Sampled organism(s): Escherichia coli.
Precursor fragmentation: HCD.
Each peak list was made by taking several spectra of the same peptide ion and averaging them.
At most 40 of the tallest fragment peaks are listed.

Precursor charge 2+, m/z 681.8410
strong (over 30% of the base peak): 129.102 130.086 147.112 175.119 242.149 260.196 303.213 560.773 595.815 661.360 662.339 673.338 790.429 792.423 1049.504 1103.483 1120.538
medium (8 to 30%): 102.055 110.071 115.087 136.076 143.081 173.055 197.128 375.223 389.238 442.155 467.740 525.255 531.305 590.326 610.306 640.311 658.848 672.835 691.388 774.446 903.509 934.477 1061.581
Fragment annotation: immonium E (102.055), y1-H2O (129.102), y1-NH3 (130.086), y1 (147.112), b2 (173.055), y2 (260.196), y3 (375.223), b5-H2O (442.155), y11²⁺ (595.815), y6 (662.339), p-H2O²⁺ (672.835), p-H2O²⁺ isotope (673.338), y7 (790.429), y8 (903.509), y10 (1061.581), b11 (1103.483)
Best hit: GN(+0.98)EGTIKTADDLK
Certainty: 99%
Modifications: deamidation on N2
Monoisotopic mass: 1361.6674 Da
Matched intensity: 46%
Bond coverage: 8 of 12
From protein: L-cystine-binding protein TcyJ (tcyJ, P0AEM9)